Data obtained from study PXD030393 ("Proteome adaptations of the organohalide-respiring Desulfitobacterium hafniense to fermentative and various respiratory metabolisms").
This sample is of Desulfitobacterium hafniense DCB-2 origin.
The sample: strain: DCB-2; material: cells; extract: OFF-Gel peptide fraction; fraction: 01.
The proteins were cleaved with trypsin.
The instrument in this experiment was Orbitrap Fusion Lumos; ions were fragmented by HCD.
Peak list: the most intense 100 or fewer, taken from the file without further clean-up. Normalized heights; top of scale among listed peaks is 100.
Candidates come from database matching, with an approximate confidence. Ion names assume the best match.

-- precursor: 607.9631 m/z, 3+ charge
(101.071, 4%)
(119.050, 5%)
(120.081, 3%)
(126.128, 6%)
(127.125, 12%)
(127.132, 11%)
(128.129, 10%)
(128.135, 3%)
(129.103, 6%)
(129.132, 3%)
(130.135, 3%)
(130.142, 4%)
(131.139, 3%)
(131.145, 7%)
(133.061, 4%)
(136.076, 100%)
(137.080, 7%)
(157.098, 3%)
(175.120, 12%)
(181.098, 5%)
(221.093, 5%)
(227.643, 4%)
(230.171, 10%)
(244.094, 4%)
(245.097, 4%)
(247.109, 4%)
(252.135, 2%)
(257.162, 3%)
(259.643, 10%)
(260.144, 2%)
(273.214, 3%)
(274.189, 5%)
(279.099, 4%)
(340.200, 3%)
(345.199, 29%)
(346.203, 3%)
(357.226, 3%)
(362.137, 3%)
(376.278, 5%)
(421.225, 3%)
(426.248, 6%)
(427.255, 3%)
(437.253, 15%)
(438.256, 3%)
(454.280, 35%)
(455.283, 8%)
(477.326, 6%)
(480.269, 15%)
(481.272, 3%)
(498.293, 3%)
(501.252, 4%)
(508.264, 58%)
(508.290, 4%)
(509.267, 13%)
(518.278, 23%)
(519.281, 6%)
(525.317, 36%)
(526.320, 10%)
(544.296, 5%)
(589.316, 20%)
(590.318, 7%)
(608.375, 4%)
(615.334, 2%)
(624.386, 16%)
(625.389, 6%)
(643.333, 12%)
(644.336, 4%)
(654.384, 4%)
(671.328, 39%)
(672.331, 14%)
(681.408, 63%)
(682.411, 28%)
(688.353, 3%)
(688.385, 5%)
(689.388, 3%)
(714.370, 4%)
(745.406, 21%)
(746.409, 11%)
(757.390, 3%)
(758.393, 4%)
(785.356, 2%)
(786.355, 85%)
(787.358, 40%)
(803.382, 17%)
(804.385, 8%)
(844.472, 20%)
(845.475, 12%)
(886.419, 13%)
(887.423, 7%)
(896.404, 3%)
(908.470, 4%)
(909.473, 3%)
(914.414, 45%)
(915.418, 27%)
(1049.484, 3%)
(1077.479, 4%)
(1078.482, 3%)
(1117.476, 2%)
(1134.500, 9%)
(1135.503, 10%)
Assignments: y1 +R = 175.120; y2 +V = 274.189; y3 +M(+15.99) = 421.225; y4 +P = 518.278; y4++ = 259.643; y5 +A = 589.316; y6 +V = 688.385; y7 +G = 745.406; y8 +Y = 908.470; b1 +(+229.16)-D = 345.199; b2 +Y = 508.264; b3 +Y = 671.328; b4 +D = 786.355; b5 +Q = 914.414; b6 +Y = 1077.479; b7 +G = 1134.500; y2-NH3 = 257.162; y3-CH4SO = 357.226; y4-CH4SO = 454.280; y4-NH3 = 501.252; y4-CH4SO++ = 227.643; y5-CH4SO = 525.317; y6-CH4SO = 624.386; y7-CH4SO = 681.408; y8-CH4SO = 844.472; b5-H2O = 896.404; b7-NH3 = 1117.476; a2 = 480.269; a3 = 643.333; a5 = 886.419; a6 = 1049.484; internal-GV-CO = 129.103; internal-GV = 157.098; internal-YG = 221.093; internal-DQ = 244.094; internal-PM(+15.99) = 245.097; internal-YD = 279.099; immonium Q = 101.071; immonium Y = 136.076; cleaved tag = 230.171; tag reporter = 126.128; tag reporter = 127.125; tag reporter = 127.132; tag reporter = 128.129; tag reporter = 128.135; tag reporter = 129.132; tag reporter = 130.135; tag reporter = 130.142; tag reporter = 131.139; tag reporter = 131.145; immonium Y isotope = 137.080; y4++ isotope = 260.144; b1 isotope = 346.203; y4-CH4SO isotope = 455.283; a2 isotope = 481.272; b2 isotope = 509.267; y4 isotope = 519.281; y5-CH4SO isotope = 526.320; y5 isotope = 590.318; y6-CH4SO isotope = 625.389; a3 isotope = 644.336; b3 isotope = 672.331; y7-CH4SO isotope = 682.411; y6 isotope = 689.388; y7 isotope = 746.409; b4 isotope = 787.358; y8-CH4SO isotope = 845.475; a5 isotope = 887.423; y8 isotope = 909.473; b5 isotope = 915.418; b6 isotope = 1078.482; b7 isotope = 1135.503
Plausible peptides:
  (+229.16)-DYYDQYGVAPM(+15.99)VR [0.99]
Modifications: a TMT 6/10/11-plex tag on the N-terminus and oxidation on M11 | Formula: C79[13C]4H121N18[15N]O25S | Precursor mass error: +3.8 ppm | Intensity explained: 89% | Backbone bonds with an ion: 12 of 12 | Species: Desulfitobacterium hafniense | Precursor neutral mass: 1820.867 Da